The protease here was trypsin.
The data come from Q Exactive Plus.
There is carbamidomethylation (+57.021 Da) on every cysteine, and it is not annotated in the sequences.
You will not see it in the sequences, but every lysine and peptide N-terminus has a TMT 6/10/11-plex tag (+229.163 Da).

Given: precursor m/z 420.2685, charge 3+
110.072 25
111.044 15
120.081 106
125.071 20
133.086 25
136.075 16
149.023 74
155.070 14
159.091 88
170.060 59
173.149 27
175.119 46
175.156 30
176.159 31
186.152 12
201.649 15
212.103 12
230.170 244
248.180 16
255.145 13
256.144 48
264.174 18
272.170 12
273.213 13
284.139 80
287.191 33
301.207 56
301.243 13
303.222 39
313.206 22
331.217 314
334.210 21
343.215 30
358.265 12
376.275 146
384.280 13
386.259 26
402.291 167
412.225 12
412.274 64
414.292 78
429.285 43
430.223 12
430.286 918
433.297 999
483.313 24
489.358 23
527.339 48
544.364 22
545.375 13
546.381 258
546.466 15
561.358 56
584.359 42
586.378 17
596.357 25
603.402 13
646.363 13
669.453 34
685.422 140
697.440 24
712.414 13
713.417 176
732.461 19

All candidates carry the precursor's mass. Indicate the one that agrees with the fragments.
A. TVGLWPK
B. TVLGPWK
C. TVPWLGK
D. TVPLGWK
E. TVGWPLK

Answer: C
Matched b and y ions stand at 3 for A, 4 for B, 8 for C, 6 for D and 4 for E.

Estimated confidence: firm
Explained peaks:
W immonium 159.09
intact tag 230.17
internal PW-CO 256.14
internal PW 284.14
a1 303.22
b1 331.22
y1-H2O 358.27
y1 376.28
a2 402.29
b2-H2O 412.27
b2 430.29
y2 433.30
b3 527.34
y3 546.38
a4 685.42
b4 713.42
y4 732.46